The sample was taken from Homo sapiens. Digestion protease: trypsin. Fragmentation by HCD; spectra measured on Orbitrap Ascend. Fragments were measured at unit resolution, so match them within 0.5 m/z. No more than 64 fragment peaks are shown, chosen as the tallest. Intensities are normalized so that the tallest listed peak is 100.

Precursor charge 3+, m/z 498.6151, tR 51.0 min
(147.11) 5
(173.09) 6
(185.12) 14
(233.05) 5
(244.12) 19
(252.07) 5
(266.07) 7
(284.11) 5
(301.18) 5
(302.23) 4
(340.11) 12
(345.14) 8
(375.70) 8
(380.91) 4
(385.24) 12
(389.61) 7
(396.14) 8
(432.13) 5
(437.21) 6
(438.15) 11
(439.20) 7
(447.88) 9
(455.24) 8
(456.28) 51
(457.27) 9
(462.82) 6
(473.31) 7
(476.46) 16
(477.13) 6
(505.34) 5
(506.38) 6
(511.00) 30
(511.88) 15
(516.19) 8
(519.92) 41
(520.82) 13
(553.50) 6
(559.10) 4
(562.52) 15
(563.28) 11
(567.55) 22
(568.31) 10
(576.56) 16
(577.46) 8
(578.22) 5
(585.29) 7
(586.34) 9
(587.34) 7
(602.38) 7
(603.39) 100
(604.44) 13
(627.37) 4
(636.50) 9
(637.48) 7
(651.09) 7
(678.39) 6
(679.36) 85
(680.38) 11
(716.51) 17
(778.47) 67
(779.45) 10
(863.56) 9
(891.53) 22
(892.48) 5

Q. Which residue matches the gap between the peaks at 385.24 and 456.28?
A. The spacing of 71.04 matches alanine (A), whose residue mass is 71.04.

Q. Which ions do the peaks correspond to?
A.
185.12	y1
385.24	y3
456.28	y4
603.39	y5
716.51	y6
679.36	b6
340.11	b6^2
778.47	b7
891.53	b8
519.92	b9^2
586.34	y5-NH3
511.00	b9-H2O^2
457.27	y4 13C
604.44	y5 13C
680.38	b6 13C
779.45	b7 13C
892.48	b8 13C

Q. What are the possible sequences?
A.
1) TQR[Label:13C(6)15N(4)]PADVIFATVR[Label:13C(6)15N(4)] 99%